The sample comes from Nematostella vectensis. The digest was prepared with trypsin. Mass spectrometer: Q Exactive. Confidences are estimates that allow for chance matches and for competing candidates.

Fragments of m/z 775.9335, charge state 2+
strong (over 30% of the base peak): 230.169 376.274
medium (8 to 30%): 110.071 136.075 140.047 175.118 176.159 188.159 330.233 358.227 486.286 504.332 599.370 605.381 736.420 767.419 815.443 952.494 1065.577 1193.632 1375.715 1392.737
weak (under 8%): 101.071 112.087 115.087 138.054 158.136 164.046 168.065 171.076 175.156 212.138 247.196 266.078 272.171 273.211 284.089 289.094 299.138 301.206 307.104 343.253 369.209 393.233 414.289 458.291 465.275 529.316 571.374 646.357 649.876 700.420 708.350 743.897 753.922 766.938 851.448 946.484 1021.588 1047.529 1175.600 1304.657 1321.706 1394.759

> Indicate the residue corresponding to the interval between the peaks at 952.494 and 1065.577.
The distance between the peaks is 113.083, which fits the residue mass of leucine or isoleucine (L/I), 113.084.

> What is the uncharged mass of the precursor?
It comes to 1549.852 Da, via (m/z − 1.00728) × 2.

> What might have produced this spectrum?
(+229.16)-QQLTDMTQK(+229.16)
Match confidence: 0.99
Lower-ranked matches: none

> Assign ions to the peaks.
101.071 -> imm(Q), 230.169 -> cleaved tag, 330.233 -> a1, 358.227 -> b1, 376.274 -> y1, 458.291 -> a2, 486.286 -> b2, 504.332 -> y2, 571.374 -> a3, 599.370 -> b3, 605.381 -> y3, 700.420 -> b4, 736.420 -> y4, 767.419 -> precursor-NH3++, 815.443 -> b5, 851.448 -> y5, 946.484 -> b6, 952.494 -> y6, 1047.529 -> b7, 1065.577 -> y7, 1175.600 -> b8, 1193.632 -> y8